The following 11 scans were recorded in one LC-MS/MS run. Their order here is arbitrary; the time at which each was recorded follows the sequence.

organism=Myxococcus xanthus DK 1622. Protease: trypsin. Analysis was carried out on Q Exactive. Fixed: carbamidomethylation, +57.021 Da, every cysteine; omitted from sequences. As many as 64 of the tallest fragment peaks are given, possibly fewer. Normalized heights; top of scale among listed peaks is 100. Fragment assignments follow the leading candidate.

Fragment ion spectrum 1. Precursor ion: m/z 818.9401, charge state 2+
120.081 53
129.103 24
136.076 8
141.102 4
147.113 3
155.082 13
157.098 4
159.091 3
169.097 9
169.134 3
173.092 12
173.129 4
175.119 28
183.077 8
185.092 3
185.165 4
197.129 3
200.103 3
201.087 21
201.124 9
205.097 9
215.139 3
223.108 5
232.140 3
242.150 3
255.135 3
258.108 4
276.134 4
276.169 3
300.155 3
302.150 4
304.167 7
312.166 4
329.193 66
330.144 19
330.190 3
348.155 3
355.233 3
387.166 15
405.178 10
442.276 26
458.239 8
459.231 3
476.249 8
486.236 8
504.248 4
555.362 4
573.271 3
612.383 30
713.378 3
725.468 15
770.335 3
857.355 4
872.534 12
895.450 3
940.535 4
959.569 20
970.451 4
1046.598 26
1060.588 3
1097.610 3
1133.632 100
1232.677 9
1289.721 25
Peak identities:
- y1, 175.12
- y2, 232.14
- y3, 329.19
- y4, 442.28
- y5, 555.36
- y6, 612.38
- y7, 725.47
- y8, 872.53
- y9, 959.57
- y10, 1046.60
- y11, 1133.63
- y13, 1289.72
- b2, 201.09
- b3, 348.16
- b4, 405.18
- b5, 504.25
- y3-NH3, 312.17
- b2-H2O, 183.08
- b3-H2O, 330.14
- b4-H2O, 387.17
- b5-H2O, 486.24
- b6-H2O, 573.27
- a2, 173.09
- a5, 476.25
- GV-CO internal, 129.10
- PG internal, 155.08
- GV internal, 157.10
- FG internal, 205.10
- AFG internal, 276.13
- FGV internal, 304.17
- immonium F, 120.08
Shortlist:
1. EAFGVSSSFLGLLPGR [99%]
RT: 100.5 min

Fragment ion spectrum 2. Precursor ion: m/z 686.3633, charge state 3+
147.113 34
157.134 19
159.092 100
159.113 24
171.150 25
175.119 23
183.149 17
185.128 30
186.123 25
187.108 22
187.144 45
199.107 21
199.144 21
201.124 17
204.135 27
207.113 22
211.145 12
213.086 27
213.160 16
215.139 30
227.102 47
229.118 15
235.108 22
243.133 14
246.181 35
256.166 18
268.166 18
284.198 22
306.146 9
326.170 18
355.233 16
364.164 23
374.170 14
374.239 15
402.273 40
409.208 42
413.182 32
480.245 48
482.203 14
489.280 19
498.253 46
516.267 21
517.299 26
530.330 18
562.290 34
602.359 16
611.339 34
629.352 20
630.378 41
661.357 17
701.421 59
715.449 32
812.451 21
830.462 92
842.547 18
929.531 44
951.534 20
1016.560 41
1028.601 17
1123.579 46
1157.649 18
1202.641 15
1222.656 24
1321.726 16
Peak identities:
- y1, 147.11
- y2, 246.18
- y4, 402.27
- y5, 517.30
- y6, 630.38
- y7, 701.42
- y8, 830.46
- y9, 929.53
- y10, 1016.56
- y11, 1202.64
- b5, 516.27
- b6, 629.35
- y8-H2O, 812.45
- b2-H2O, 213.09
- b3-H2O, 326.17
- b5-H2O, 498.25
- b6-H2O, 611.34
- AL-CO internal, 157.13
- SV-CO internal, 159.11
- VV-CO internal, 171.15
- LP-CO internal, 183.15
- AL internal, 185.13
- SV internal, 187.11
- TL-CO internal, 187.14
- PE-CO internal, 199.11
- VV internal, 199.14
- VE-CO internal, 201.12
- LP internal, 211.15
- TL internal, 215.14
- PE internal, 227.10
- VE internal, 229.12
- GVV internal, 256.17
- PEW internal, 413.18
- immonium W, 159.09
Shortlist:
1. ETLTALPEWSVEALDGVVK [99%]
Further peaks fit a co-eluting peptide: FSFAALVVVGDGAGHVGVGLGK (3+), giving y2 204.14, b2 235.11, y4 374.24, y6 530.33, y11 951.53, y13 1123.58, y14 1222.66, y15 1321.73
RT: 107.9 min

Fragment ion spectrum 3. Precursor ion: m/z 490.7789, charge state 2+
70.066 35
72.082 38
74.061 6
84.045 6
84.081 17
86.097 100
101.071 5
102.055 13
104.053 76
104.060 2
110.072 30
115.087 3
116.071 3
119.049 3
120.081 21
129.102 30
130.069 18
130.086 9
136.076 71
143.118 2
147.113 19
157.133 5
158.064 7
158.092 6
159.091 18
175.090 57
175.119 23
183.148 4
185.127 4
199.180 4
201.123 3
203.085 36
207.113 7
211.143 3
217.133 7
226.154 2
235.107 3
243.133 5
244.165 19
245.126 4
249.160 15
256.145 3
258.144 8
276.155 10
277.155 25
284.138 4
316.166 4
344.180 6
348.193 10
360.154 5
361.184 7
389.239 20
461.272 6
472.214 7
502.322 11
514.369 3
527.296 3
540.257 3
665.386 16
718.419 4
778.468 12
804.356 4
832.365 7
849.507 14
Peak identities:
- y1, 147.11
- y2, 276.16
- y3, 389.24
- y4, 502.32
- y5, 665.39
- y6, 778.47
- y7, 849.51
- b2, 203.09
- b3, 316.17
- y1-H2O, 129.10
- y1-NH3, 130.09
- y2-H2O, 258.14
- a2, 175.09
- AL-CO internal, 157.13
- AL internal, 185.13
- LE internal, 243.13
- LY-CO internal, 249.16
- LY internal, 277.16
- ALY internal, 348.19
- ALYI internal, 461.27
- immonium E-H2O, 84.05
- immonium K-NH3, 84.08
- immonium L/I, 86.10
- immonium E, 102.06
- immonium M, 104.05
- immonium Y, 136.08
Shortlist:
1. MALYILEK [99%]
RT: 65.7 min

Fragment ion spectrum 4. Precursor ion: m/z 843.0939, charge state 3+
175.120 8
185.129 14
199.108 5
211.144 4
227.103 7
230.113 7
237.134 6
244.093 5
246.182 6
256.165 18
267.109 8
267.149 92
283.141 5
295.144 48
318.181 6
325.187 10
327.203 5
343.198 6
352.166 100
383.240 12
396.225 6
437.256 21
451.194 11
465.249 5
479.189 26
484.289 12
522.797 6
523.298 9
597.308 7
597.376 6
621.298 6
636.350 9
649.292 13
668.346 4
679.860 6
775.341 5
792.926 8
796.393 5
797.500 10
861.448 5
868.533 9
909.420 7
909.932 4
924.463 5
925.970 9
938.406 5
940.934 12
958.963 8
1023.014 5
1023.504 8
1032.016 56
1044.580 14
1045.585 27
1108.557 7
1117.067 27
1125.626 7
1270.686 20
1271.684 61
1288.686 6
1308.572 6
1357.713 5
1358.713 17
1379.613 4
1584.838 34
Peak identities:
- y2, 246.18
- y3, 383.24
- y4, 484.29
- y5, 597.38
- y7, 797.50
- y8, 868.53
- y10, 1125.63
- y11, 1288.69
- y14, 1584.84
- y14++, 792.93
- y15++, 861.45
- y16++, 925.97
- y18++, 1032.02
- y20++, 1117.07
- b2, 295.14
- b3, 352.17
- b4, 465.25
- b16++, 909.42
- y11-H2O, 1270.69
- y11-NH3, 1271.68
- y18-H2O++, 1023.01
- y18-NH3++, 1023.50
- y20-NH3++, 1108.56
- a2, 267.15
- a4, 437.26
- LP internal, 211.14
- HV internal, 237.13
- EH internal, 267.11
- FGL internal, 318.18
- PDEH internal, 479.19
Shortlist:
1. FFGLPDEHPQAYEQASLLTHVK [99%]
Further peaks fit a co-eluting peptide: LAAASPEPAEQLAFLR (2+), giving y1 175.12, b2 185.13, b3 256.17, b4 327.20, y9 1044.58, y12 1357.71
RT: 76.1 min

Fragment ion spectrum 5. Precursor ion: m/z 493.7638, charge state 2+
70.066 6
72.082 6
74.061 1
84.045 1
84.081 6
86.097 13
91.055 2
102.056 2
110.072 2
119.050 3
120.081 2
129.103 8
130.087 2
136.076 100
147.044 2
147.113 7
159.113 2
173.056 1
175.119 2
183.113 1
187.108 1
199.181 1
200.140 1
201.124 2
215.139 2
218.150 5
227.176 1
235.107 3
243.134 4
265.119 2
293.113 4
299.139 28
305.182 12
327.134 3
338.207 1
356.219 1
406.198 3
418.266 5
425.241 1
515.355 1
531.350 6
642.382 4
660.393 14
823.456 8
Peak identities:
- y1, 147.11
- y2, 218.15
- y3, 305.18
- y4, 418.27
- y5, 531.35
- y6, 660.39
- y7, 823.46
- b2, 327.13
- y1-H2O, 129.10
- y1-NH3, 130.09
- y2-H2O, 200.14
- y2-NH3, 201.12
- y6-H2O, 642.38
- a2, 299.14
- LL-CO internal, 199.18
- EL-CO internal, 215.14
- LL internal, 227.18
- EL internal, 243.13
- YE-CO internal, 265.12
- YE internal, 293.11
- ELL-H2O internal, 338.21
- ELL internal, 356.22
- YEL internal, 406.20
- immonium E-H2O, 84.05
- immonium K-NH3, 84.08
- immonium L/I, 86.10
- immonium E, 102.06
- immonium Y, 136.08
Shortlist:
1. YYELLSAK [99%]
RT: 44.8 min

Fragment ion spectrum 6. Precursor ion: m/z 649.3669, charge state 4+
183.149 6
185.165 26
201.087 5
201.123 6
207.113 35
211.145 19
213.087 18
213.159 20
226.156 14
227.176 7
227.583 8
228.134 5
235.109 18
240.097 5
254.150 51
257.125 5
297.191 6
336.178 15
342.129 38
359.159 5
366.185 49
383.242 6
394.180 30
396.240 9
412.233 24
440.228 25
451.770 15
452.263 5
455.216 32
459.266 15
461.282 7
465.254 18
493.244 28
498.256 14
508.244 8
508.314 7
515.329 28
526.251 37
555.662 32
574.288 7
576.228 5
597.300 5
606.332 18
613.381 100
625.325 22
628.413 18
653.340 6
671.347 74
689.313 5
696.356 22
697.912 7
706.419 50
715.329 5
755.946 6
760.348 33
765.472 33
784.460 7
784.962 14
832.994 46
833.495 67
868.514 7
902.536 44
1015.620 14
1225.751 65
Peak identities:
- y5, 515.33
- y6, 628.41
- y7, 765.47
- y7++, 383.24
- y8, 902.54
- y8++, 451.77
- y9, 1015.62
- y9++, 508.31
- y11, 1225.75
- y11++, 613.38
- y12++, 706.42
- y13++, 755.95
- y14++, 784.46
- y15++, 832.99
- y15+++, 555.66
- y16++, 868.51
- b2, 235.11
- b5, 576.23
- b6, 689.31
- b7, 760.35
- y12-NH3++, 697.91
- a2, 207.11
- PL-CO internal, 183.15
- PL internal, 211.15
- PD internal, 213.09
- LI internal, 227.18
- GVA internal, 228.13
- PGV internal, 254.15
- PDE internal, 342.13
- PGVW internal, 440.23
- PDEL internal, 455.22
- PDELA internal, 526.25
- y15++ isotope, 833.50
Shortlist:
1. YAPDELAVAPGVWPLIHHLGVALR [90%]
RT: 107.7 min

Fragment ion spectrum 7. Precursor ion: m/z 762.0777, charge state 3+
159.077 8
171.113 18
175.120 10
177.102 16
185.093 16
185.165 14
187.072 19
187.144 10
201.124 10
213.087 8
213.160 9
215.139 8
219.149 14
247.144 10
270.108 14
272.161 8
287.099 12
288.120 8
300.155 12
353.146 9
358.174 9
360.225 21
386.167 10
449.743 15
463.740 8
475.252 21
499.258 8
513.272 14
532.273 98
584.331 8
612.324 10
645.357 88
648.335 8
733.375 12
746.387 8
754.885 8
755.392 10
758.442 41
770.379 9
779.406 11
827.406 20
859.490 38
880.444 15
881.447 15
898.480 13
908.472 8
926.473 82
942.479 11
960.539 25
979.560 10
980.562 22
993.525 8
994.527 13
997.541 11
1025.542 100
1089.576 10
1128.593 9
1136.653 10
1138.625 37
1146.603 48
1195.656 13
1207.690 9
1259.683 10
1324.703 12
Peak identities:
- y5, 532.27
- y6, 645.36
- y7, 758.44
- y8, 859.49
- y9, 960.54
- y10, 1089.58
- y11, 1146.60
- y12, 1259.68
- b2, 247.14
- b3, 360.23
- b4, 475.25
- b7, 770.38
- b8, 827.41
- b9, 926.47
- b9++, 463.74
- b10, 1025.54
- b10++, 513.27
- b11, 1138.63
- b12, 1195.66
- b13, 1324.70
- y11-H2O, 1128.59
- b9-H2O, 908.47
- b15-H2O++, 754.89
- a2, 219.15
- a9, 898.48
- a10, 997.54
- GT internal, 159.08
- IG internal, 171.11
- VI-CO internal, 185.17
- GE internal, 187.07
- TL-CO internal, 187.14
- VI internal, 213.16
- TL internal, 215.14
- GET-H2O internal, 270.11
- GDN internal, 287.10
- GET internal, 288.12
- IGE internal, 300.16
- GDNV internal, 386.17
- b15-H2O++ isotope, 755.39
Shortlist:
1. FVIDHGTGVVIGETTLIGDNVK [99%]
RT: 76.2 min

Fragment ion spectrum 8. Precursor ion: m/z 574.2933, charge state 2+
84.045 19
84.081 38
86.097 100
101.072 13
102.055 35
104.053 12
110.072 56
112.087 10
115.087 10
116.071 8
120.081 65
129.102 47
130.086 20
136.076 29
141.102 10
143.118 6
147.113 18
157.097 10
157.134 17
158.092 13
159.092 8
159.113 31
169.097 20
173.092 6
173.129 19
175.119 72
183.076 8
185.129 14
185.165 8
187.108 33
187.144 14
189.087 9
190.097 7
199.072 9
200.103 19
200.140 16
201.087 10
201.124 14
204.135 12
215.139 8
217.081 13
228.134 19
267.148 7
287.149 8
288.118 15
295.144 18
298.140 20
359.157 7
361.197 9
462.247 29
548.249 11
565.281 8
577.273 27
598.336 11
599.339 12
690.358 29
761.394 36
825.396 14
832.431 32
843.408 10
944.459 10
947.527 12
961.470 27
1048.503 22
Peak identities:
- y1, 175.12
- y2, 361.20
- y3, 462.25
- y4, 577.27
- y5, 690.36
- y6, 761.39
- y7, 832.43
- y8, 961.47
- y9, 1048.50
- b2, 187.11
- y1-NH3, 158.09
- b2-H2O, 169.10
- b3-H2O, 298.14
- a2, 159.11
- precursor-H2O++, 565.28
- AL-CO internal, 157.13
- EA-CO internal, 173.09
- EA-H2O internal, 183.08
- AL internal, 185.13
- SE-CO internal, 189.09
- SE-H2O internal, 199.07
- EA internal, 201.09
- SE internal, 217.08
- SEA internal, 288.12
- SEAA internal, 359.16
- immonium E-H2O, 84.05
- immonium L/I, 86.10
- immonium E, 102.06
- immonium R-NH3, 112.09
- immonium W, 159.09
Shortlist:
1. VSEAALDTWR [99%]
RT: 44.8 min

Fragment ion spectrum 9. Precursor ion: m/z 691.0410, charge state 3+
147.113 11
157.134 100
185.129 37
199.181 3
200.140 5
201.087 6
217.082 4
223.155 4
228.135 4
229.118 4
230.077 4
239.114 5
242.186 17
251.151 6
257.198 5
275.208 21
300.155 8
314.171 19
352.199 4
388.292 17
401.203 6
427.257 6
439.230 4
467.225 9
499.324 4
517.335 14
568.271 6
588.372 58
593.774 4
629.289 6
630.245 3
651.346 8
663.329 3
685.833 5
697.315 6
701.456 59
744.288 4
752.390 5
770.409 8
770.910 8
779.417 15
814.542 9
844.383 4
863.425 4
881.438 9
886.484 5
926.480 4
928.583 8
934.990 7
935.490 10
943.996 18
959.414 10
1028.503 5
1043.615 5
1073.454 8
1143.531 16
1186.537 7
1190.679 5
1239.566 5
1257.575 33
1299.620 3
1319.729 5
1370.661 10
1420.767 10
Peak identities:
- y1, 147.11
- y2, 275.21
- y3, 388.29
- y4, 517.34
- y5, 588.37
- y6, 701.46
- y7, 814.54
- y8, 928.58
- y9, 1043.62
- y10, 1190.68
- y11, 1319.73
- y12, 1420.77
- y13++, 779.42
- y15++, 886.48
- y16++, 944.00
- b2, 185.13
- b3, 300.16
- b4, 401.20
- b6, 651.35
- b7, 752.39
- b8, 881.44
- b9, 1028.50
- b10, 1143.53
- b11, 1257.58
- b11++, 629.29
- b12, 1370.66
- b12++, 685.83
- y2-H2O, 257.20
- y4-H2O, 499.32
- y13-H2O++, 770.41
- y13-NH3++, 770.91
- y16-H2O++, 934.99
- y16-NH3++, 935.49
- b8-H2O, 863.43
- b11-H2O, 1239.57
- a2, 157.13
- NL-CO internal, 200.14
- AE internal, 201.09
- DT internal, 217.08
- LH-CO internal, 223.16
- NL internal, 228.14
- LD internal, 229.12
- DN internal, 230.08
- HT internal, 239.11
- LK internal, 242.19
- LH internal, 251.15
- LAE internal, 314.17
- TLH internal, 352.20
- LLAE internal, 427.26
- DTLH internal, 467.23
Shortlist:
1. ALDTLHTEFDNLLAELKK [99%]
RT: 98.4 min

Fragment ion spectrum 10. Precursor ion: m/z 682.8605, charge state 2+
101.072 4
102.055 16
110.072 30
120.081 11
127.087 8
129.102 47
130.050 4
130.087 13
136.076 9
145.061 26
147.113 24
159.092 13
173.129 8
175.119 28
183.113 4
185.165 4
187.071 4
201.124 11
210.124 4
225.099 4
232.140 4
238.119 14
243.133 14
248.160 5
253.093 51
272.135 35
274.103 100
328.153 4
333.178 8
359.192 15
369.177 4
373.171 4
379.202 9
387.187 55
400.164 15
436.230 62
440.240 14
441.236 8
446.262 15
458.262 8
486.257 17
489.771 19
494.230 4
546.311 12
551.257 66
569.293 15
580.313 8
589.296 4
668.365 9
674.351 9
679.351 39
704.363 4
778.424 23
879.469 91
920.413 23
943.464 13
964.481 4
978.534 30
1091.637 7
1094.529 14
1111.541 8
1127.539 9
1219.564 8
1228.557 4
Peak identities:
- y1, 175.12
- y2, 232.14
- y4, 436.23
- y5, 551.26
- y6, 679.35
- y7, 778.42
- y8, 879.47
- y8++, 440.24
- y9, 978.53
- y9++, 489.77
- y10++, 546.31
- b2, 145.06
- b3, 274.10
- b4, 387.19
- b5, 486.26
- b4-H2O, 369.18
- b6-H2O, 569.29
- b7-H2O, 668.37
- a4, 359.19
- a5, 458.26
- precursor-NH3++, 674.35
- VT-CO internal, 173.13
- VT-H2O internal, 183.11
- GE internal, 187.07
- VT internal, 201.12
- EL internal, 243.13
- immonium E, 102.06
- immonium F, 120.08
Shortlist:
1. SGELVTVKDGFGR [99%]
Further peaks fit a co-eluting peptide: RDGFTEVDLGEK (2+), giving y1 147.11, b2 272.14, y3 333.18, y4 446.26, b8 920.41, b11 1219.56
RT: 37.9 min

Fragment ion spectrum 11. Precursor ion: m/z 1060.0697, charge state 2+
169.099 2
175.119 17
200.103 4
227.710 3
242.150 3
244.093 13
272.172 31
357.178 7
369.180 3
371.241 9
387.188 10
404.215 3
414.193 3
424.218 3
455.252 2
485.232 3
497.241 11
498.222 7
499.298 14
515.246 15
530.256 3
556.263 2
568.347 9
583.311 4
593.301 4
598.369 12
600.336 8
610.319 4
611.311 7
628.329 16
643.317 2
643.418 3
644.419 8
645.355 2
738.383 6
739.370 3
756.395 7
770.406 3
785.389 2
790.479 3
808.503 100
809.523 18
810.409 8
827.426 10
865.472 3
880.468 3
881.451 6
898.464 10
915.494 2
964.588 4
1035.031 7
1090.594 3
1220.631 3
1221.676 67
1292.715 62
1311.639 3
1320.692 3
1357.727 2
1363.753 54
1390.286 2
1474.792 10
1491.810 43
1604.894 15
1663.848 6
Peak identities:
- y1, 175.12
- y2, 272.17
- y3, 371.24
- y4, 499.30
- y5, 598.37
- y7, 808.50
- y9, 964.59
- y11, 1221.68
- y12, 1292.72
- y13, 1363.75
- y14, 1491.81
- y15, 1604.89
- b4, 387.19
- b5, 515.25
- b6, 628.33
- b7, 756.40
- b8, 827.43
- b9, 898.46
- b13, 1311.64
- y14-NH3, 1474.79
- y17-H2O++, 915.49
- b4-H2O, 369.18
- b5-H2O, 497.24
- b5-NH3, 498.22
- b6-H2O, 610.32
- b7-H2O, 738.38
- b7-NH3, 739.37
- a6, 600.34
- QA internal, 200.10
- QL internal, 242.15
- DQ internal, 244.09
- IDQ internal, 357.18
Shortlist:
1. TGIDQLQAACPGVPIVQVPR [99%]
RT: 77.3 min